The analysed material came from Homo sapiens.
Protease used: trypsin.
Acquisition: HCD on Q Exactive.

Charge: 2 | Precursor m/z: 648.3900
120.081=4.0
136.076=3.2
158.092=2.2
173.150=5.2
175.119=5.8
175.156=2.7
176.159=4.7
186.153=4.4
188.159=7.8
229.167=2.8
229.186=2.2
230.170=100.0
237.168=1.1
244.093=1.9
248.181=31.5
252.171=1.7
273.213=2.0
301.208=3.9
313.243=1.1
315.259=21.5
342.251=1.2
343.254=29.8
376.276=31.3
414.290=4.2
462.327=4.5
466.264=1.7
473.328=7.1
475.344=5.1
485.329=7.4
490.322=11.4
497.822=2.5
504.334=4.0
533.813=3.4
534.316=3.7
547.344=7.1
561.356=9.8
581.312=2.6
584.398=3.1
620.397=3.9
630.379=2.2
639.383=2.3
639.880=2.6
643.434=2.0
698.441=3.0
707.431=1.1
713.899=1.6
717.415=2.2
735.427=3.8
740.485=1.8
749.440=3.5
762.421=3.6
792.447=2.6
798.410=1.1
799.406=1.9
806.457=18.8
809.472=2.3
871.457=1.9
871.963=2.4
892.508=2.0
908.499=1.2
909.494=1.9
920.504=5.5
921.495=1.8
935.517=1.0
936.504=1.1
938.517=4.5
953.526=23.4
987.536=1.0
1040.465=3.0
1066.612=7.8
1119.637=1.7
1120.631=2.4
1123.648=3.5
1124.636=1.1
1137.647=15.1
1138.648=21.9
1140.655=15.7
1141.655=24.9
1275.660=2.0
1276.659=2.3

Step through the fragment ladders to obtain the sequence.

Converting the precursor at m/z 648.3900 (2+) to neutral mass gives 1294.765 Da.

Reading the y ions from the C-terminus, with water plus a proton (19.018) as the start:
y1 376.276: +357.258 = K(+229.16)
y2 504.334: +128.058 = Q
y3 561.356: +57.022 = G
y5 749.440: +188.084 = a gap that may be S + T (this step gives no order)
y6 806.457: +57.017 = G
y7 953.526: +147.069 = F
MH+ - last y ion: 342.25 = L/I with the terminal +229.16

b series, read from the N-terminus, beginning at a proton (1.007):
b1 343.254: +342.247 = L/I with the terminal +229.16
b2 490.322: +147.068 = F
b3 547.344: +57.022 = G
b5 735.427: +188.083 = a gap that may be S + T (this step gives no order)
b6 792.447: +57.020 = G
b7 920.504: +128.057 = Q
Taking water and the last b ion from MH+ leaves 357.26 = K(+229.16)

Sequence with mass gaps: (+229.16)-LFG[gap 188.083]GQK(+229.16). Each L may be isoleucine.

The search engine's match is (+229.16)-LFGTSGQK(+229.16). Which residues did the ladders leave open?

Gap 188.083 -> TS (188.080)
Total: 1294.765 Da calculated, 1294.765 Da from the precursor.

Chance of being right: 0.99
Fragment annotation: 120.081: immonium F; 230.170: tag ion; 315.259: a1; 343.254: b1; 376.276: y1; 462.327: a2; 490.322: b2; 504.334: y2; 547.344: b3; 561.356: y3; 630.379: b4-H2O; 639.383: precursor-H2O++; 639.880: precursor-NH3++; 707.431: a5; 717.415: b5-H2O; 735.427: b5; 749.440: y5; 792.447: b6; 806.457: y6; 892.508: a7; 920.504: b7; 935.517: y7-H2O; 936.504: y7-NH3; 953.526: y7